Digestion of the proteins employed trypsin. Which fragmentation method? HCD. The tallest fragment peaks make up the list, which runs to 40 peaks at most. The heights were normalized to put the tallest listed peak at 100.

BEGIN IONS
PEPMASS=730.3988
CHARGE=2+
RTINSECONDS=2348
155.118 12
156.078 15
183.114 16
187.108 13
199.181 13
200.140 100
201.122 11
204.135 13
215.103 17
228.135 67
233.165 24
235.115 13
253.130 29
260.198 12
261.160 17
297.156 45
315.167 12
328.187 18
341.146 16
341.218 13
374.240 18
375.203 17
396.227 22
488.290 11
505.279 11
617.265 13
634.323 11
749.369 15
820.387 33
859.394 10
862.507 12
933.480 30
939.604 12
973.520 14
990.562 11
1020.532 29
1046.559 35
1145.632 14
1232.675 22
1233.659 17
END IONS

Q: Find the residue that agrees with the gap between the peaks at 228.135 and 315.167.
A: Delta = 87.032; match: serine (S) (residue mass 87.032).

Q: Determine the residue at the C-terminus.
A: Lysine, K.

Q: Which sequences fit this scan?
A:
- NLSVLLADEMGLGK	high

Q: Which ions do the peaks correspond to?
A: 183.114 = internal LS-H2O, 187.108 = y2-NH3, 200.140 = a2, 201.122 = internal LS, 204.135 = y2, 228.135 = b2, 297.156 = b3-H2O, 315.167 = b3, 374.240 = y4, 396.227 = b4-H2O, 505.279 = y5, 634.323 = y6, 820.387 = y8, 933.480 = y9, 1046.559 = y10, 1145.632 = y11

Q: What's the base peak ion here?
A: The peak at m/z 200.140 comes from a2, that is, the first 2 residues (NL), charge 1+, minus CO.